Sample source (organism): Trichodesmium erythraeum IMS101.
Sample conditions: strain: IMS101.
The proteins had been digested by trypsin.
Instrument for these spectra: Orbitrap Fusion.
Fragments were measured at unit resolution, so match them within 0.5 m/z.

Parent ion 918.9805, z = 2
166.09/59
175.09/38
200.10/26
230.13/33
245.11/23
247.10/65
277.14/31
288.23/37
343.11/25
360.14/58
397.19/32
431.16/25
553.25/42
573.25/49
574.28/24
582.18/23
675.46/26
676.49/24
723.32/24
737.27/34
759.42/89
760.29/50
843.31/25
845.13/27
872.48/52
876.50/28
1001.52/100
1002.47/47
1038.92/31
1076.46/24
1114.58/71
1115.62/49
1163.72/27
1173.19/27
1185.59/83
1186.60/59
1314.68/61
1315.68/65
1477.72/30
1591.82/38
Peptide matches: {"VM(+15.99)LYEAIELGQTAINR": "99%"}
PTMs: oxidation on M2; Error: +0.7 ppm; Intensity explained: 55%; Bonds covered: 10 of 15; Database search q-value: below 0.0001; Protein: Transcription antitermination protein NusB (nusB, Q118A6); Residues: 80-95; Taxon: Trichodesmium erythraeum; Precursor neutral mass: 1835.946 Da; Stretches of unproven order: V1-M2, G10-Q11, T12-N15
Labelled peaks: y1 175.09, b2 247.10, b3-NH3 343.11, b3 360.14, y5 574.28, b6 723.32, y7 759.42, y7 isotope 760.29, y8 872.48, y9 1001.52, y9 isotope 1002.47, y10 1114.58, y10 isotope 1115.62, y11 1185.59, y11 isotope 1186.60, y12 1314.68, y13 1477.72